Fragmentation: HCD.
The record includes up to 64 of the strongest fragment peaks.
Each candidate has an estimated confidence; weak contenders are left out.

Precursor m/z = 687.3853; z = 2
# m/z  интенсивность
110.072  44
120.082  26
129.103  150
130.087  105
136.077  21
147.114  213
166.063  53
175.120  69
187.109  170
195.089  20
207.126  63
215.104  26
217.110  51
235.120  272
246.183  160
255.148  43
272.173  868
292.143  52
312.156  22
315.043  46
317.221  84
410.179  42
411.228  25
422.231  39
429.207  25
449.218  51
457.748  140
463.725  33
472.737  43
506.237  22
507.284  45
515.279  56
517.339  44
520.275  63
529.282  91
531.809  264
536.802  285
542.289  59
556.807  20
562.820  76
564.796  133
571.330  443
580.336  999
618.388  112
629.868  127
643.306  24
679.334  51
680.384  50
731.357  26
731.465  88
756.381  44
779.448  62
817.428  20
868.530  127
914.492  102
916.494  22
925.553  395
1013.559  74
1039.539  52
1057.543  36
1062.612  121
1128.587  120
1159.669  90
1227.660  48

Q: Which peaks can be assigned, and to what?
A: 147.114 -> y1 +K | 246.183 -> y2 +V | 317.221 -> y3 +A | 517.339 -> y5 +SL | 618.388 -> y6 +T | 731.465 -> y7 +I | 868.530 -> y8 +H | 925.553 -> y9 +G | 1062.612 -> y10 +H | 531.809 -> y10^2+ | 1159.669 -> y11 +P | 580.336 -> y11^2+ | 629.868 -> y12^2+ +V | 215.104 -> b2 +DV | 312.156 -> b3 +P | 449.218 -> b4 +H | 506.237 -> b5 +G | 643.306 -> b6 +H | 756.381 -> b7 +I | 472.737 -> b9^2+ +TS | 1057.543 -> b10 +L | 529.282 -> b10^2+ | 1128.587 -> b11 +A | 564.796 -> b11^2+ | 1227.660 -> b12 +V | 129.103 -> y1-H2O | 130.087 -> y1-NH3 | 571.330 -> y11-H2O^2+ | 463.725 -> b9-H2O^2+ | 1039.539 -> b10-H2O | 520.275 -> b10-H2O^2+ | 187.109 -> a2 | 195.089 -> int. HG | 207.126 -> int. PH-CO | 235.120 -> int. PH | 292.143 -> int. PHG | 542.289 -> int. PHGHI | 110.072 -> immonium H

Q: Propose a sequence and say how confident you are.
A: DVPHGHITSLAVK
Confidence in the match: secure, 99%
Alternative assignments: none in contention

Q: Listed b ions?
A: b2, b3, b4, b5, b6, b7, b9, b10, b11 and b12.

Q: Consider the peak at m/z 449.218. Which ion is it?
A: Peak m/z 449.218 -> b4: the first 4 residues (DVPH), charge 1+.